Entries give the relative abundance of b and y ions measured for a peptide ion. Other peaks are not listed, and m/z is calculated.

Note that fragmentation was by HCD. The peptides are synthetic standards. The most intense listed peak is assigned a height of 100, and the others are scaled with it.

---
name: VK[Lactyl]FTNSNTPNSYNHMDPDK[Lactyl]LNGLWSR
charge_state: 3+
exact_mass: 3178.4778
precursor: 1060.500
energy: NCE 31
mz: [175.119,262.151,274.658,300.192,447.260,448.230,523.293,531.267,548.308,561.314,618.336,629.333,662.351,732.379,749.383,820.896,845.463,863.426,877.918,904.407,964.473,1002.965,1010.447,1045.579,1059.987,1061.526,1108.513,1159.037,1216.058,1224.560,1257.659,1259.574,1310.093,1316.596,1366.635,1367.120,1372.686,1425.664,1440.654,1503.726,1539.707,1540.712,1640.785,1754.828,1917.891]
abundance: [8,6,1,100,22,7,1,1,8,2,6,3,4,10,5,3,5,1,2,1,3,4,2,11,3,63,27,10,6,1,34,13,1,9,1,18,6,1,29,3,1,1,1,1,1]
annotation: ["y1","y2","b4++","b2","b3","y3","y8++","b9++","b4","y4","y5","y10++","b5","y6","b6","y13++","y7","b7","y14++","b15++","b8","y16++","b17++","y8","y17++","b9","y18++","y19++","y20++","b20++","y10","y21++","b22++","y22++","b23++","y23++","y11","b12","y24++","y12","b13","y25++","y13","y14","y15"]

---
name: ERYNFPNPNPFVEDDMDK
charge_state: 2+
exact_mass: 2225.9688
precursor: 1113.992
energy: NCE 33
mz: [147.113,262.140,286.151,393.180,449.214,508.207,563.257,566.762,615.289,623.234,710.326,752.277,807.378,851.345,921.421,998.414,1018.474,1095.466,1132.517,1229.570,1306.562,1376.638,1475.707,1517.658,1604.749,1719.776,1834.803]
abundance: [45,58,15,35,6,42,23,4,5,31,46,42,5,19,95,6,11,44,100,5,18,13,10,4,6,9,18]
annotation: ["y1","y2","b2","y3","b3","y4","b4","b9++","b10++","y5","b5","y6","b6","y7","b7","y8","b8","y9","b9","b10","y11","b11","b12","y13","b13","b14","b15"]

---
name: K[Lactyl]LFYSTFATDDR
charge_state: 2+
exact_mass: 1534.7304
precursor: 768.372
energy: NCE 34
mz: [175.119,290.146,314.207,405.173,461.276,506.221,577.258,624.339,711.371,724.326,825.374,912.406,1075.469,1222.537,1335.622]
abundance: [37,44,43,4,47,8,13,1,2,15,22,61,62,100,14]
annotation: ["y1","y2","b2","y3","b3","y4","y5","b4","b5","y6","y7","y8","y9","y10","y11"]